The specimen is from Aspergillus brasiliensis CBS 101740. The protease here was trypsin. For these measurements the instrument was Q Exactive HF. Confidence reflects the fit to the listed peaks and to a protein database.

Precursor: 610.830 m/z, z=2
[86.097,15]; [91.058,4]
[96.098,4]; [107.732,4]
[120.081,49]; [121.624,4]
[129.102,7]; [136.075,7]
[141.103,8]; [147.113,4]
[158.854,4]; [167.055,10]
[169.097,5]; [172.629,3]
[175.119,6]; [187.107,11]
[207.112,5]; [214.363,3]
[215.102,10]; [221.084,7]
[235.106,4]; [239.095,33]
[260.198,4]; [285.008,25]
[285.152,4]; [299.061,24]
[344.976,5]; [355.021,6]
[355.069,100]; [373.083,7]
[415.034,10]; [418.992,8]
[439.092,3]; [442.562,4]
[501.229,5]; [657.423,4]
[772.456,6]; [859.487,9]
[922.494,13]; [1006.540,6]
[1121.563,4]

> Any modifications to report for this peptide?
No modifications to list.

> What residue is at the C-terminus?
Lysine, K.

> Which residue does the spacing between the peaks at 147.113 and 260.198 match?
With a residue mass of 113.084, leucine or isoleucine (L/I) matches the gap of 113.085.

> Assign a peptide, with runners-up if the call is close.
VDFSDINAVIK - near certain

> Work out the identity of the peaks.
86.097 is immonium L/I | 120.081 is immonium F | 129.102 is y1-H2O | 147.113 is y1 | 187.107 is a2 | 215.102 is b2 | 260.198 is y2 | 657.423 is y6 | 772.456 is y7 | 859.487 is y8 | 1006.540 is y9 | 1121.563 is y10

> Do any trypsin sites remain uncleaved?
No site was missed.

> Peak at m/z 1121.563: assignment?
The peak at m/z 1121.563 is assigned to y10, which represents the last 10 residues (DFSDINAVIK), charge 1+.